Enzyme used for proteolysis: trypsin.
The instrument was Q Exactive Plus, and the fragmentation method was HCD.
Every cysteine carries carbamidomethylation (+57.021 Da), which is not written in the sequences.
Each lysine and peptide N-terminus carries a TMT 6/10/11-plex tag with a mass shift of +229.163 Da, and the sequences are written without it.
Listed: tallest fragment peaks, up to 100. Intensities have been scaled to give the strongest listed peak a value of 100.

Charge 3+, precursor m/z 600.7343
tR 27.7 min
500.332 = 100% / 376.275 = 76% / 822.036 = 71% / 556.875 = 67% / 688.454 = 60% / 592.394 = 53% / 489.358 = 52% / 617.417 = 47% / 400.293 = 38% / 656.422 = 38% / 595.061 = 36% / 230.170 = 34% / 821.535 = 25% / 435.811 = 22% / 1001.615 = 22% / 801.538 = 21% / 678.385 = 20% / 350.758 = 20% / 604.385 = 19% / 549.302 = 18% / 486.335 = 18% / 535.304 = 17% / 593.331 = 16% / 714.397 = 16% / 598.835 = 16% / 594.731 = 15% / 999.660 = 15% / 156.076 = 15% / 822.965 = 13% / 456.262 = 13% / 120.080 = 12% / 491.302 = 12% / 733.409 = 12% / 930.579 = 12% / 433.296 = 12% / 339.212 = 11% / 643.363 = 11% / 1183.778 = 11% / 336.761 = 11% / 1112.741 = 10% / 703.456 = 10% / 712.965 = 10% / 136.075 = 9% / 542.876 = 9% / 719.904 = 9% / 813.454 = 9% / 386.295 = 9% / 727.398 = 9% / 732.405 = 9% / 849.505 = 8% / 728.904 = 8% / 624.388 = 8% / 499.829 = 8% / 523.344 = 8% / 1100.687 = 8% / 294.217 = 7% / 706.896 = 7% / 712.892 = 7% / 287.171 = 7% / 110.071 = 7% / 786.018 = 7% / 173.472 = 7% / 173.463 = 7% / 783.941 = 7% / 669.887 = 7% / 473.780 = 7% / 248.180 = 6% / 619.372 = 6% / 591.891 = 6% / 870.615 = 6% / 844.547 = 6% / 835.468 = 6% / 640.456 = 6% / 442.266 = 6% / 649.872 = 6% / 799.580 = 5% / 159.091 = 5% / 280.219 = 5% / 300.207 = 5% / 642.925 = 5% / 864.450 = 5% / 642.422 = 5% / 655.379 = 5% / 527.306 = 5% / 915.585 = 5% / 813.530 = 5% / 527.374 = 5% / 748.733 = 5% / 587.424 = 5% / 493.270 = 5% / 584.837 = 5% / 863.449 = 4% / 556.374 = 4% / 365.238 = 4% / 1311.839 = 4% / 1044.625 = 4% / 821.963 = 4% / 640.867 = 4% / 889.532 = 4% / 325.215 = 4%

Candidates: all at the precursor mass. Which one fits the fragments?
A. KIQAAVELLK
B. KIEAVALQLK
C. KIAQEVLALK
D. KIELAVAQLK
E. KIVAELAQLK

Answer: E (KIVAELAQLK).

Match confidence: 99%
What each peak is: 500.332 [b5^2], 376.275 [y1], 556.875 [b6^2], 688.454 [y4], 592.394 [b7^2], 489.358 [y2], 617.417 [y3], 400.293 [b3^2], 656.422 [b8^2], 595.061 [prec-NH3^3], 230.170 [intact tag], 435.811 [b4^2], 1001.615 [y7], 801.538 [y5], 350.758 [b2^2], 594.731 [prec-H2O^3], 999.660 [b5], 930.579 [y6], 1183.778 [b7], 1112.741 [b6], 712.965 [b9^2], 1100.687 [y8], 294.217 [b1^2], 870.615 [b4], 799.580 [b3], 587.424 [b1], 1311.839 [b8]